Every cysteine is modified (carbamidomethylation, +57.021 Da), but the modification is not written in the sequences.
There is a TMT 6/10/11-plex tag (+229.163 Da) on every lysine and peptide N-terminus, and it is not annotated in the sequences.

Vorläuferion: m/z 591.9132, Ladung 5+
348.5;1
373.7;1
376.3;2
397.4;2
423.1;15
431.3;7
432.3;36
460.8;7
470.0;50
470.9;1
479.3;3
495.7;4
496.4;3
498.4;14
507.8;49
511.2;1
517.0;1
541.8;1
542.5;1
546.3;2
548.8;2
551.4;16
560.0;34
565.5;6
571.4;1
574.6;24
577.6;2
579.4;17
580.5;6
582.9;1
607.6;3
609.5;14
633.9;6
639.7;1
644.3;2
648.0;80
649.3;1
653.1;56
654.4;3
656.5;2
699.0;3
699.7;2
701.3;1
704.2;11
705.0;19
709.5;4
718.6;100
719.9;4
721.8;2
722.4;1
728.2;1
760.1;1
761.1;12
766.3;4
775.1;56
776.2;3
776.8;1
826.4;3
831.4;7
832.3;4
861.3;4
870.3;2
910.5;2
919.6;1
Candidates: {"YERDSNYHLLMSVQESLERK": "99%"}
Calculated mass: 2954.5326 Da
From protein: Glutamate dehydrogenase 1, mitochondrial (Glud1, P26443)
Interpreted peaks:
- 718.6: y10++
- 648.0: b8++
- 775.1: y11++
- 653.1: y9++
- 507.8: b10+++
- 560.0: y7++
- 579.4: b7++
- 551.4: b11+++
- 609.5: y8++
- 761.1: b10++
- 704.2: b9++
- 431.3: y5++
- 831.4: y12++
- 826.4: b11++

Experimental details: The analysed material came from Mus musculus. Sample conditions: strain: C57BL/6J background; material: hippocampus; time: postnatal day 20; extract: total proteome (phospho-enrichment flow-through), high-pH reversed-phase fraction; tmt mix: 5 control and 5 Ndr1/2 double knockout hippocampi; fraction: high-pH fraction 4. For digestion, trypsin was used. The spectra come from Orbitrap Eclipse, and fragmentation was by CID. Expect fragment mass errors of up to 0.5 m/z.